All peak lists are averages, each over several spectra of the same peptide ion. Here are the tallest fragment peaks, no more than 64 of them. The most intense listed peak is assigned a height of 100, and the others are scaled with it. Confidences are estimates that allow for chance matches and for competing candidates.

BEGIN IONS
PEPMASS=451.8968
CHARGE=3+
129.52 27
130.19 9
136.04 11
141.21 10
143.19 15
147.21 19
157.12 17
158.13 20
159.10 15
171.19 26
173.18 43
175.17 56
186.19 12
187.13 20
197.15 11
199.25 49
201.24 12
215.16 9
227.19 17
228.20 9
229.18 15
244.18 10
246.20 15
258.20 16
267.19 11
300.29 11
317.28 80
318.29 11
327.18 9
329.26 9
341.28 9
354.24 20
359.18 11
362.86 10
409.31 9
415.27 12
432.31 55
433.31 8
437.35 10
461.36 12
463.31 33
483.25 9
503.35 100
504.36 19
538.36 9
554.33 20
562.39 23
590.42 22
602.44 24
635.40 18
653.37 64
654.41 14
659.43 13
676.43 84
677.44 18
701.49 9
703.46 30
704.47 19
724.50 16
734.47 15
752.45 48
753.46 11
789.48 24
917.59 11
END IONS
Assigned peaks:
y1 +R 175.17
y2 +A 246.20
y3 +A 317.28
y4 +D 432.31
y5 +A 503.35
y6 +V 602.44
y7 +V 701.49
y9 +TD 917.59
b2 +VA 171.19
b4 +EH 437.35
b5 +T 538.36
b6 +D 653.37
b6^2 327.18
b7 +V 752.45
b12^2 590.42
y1-NH3 158.13
y2-NH3 229.18
y4-NH3 415.27
b6-H2O 635.40
b7-H2O 734.47
a2 143.19
b3 or y3-NH3 300.29
y4 iso1 433.31
y5 iso1 504.36
b6 iso1 654.41
b7 iso1 753.46
Matches:
* VAEHTDVVADAAR [0.99]
Elemental formula: C56H92N18O21
Share of listed intensity explained: 50%
Backbone bonds with an ion: 10 of 12

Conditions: Sample source (organism): Zea mays. Dissociation method: HCD. The fragment scans are low resolution (about ±0.5 m/z).